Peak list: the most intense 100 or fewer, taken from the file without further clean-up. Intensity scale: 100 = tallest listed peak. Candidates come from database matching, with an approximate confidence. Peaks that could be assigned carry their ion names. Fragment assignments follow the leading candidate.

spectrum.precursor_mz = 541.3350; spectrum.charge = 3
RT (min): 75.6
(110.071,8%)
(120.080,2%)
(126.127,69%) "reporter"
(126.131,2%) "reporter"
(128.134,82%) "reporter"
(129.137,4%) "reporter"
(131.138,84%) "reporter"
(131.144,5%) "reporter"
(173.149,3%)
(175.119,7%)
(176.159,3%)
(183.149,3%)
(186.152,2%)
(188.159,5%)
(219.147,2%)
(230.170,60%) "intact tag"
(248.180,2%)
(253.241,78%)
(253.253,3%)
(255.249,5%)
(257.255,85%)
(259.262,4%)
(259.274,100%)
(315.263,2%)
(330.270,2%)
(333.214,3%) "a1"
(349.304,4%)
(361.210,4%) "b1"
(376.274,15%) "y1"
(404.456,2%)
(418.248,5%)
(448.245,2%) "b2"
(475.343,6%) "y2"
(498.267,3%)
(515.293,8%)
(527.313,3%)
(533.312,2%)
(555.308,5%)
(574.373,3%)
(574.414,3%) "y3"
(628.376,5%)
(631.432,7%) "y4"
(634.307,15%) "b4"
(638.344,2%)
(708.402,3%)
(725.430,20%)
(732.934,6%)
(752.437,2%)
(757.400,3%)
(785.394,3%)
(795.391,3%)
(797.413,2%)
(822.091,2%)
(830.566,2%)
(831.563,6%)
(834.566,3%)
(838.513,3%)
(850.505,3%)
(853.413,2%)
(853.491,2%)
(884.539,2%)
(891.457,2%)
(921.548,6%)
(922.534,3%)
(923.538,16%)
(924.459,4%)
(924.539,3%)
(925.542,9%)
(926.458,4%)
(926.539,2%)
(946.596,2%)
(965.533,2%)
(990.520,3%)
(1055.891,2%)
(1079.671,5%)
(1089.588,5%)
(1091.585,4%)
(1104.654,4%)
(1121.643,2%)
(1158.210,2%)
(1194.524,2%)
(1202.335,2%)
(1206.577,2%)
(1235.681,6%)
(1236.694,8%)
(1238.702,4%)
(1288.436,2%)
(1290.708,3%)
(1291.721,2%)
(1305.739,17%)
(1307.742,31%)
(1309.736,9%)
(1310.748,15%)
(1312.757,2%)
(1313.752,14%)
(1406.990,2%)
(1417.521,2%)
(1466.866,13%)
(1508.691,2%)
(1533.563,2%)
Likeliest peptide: [TMT6plex]-MSADK[TMT6plex]GVVK[TMT6plex]
Estimated confidence: 0.90
Mods: a TMT 6/10/11-plex tag on the N-terminus, a TMT 6/10/11-plex tag on K5 and a TMT 6/10/11-plex tag on K9
Formula: C63[13C]12H131N14[15N]3O19S
Calculated mass: 1620.9841 Da
Precursor mass error: -0.6 ppm
Intensity explained: 36%
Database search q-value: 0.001
Protein's organism: Mytilus galloprovincialis
Precursor neutral mass: 1620.983 Da
Looks chimeric with: [TMT6plex]-TSHTEIPIGPSVR (3+, m/z 541.64): 175.119 is y1, 418.248 is b2, 515.293 is y5, 555.308 is b3, 628.376 is y6, 725.430 is y7, 785.394 is b5, 838.513 is y8

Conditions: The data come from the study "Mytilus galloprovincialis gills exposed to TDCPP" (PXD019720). The biological material was derived from Mytilus galloprovincialis. Mediterranean mussels were exposed for 7 and 28 days to seawater (control), an acetone solvent control, or 10 µg/L of the flame retardant TDCPP, and their gill proteomes were compared. Gill protein pools from the six treatments were labelled with TMT 6-plex, with one pool per treatment in each of three multiplexed experiments. Each experiment was split into eight high-pH reversed-phase fractions. The protease used was trypsin. Tandem mass spectra were obtained on LTQ Orbitrap Elite.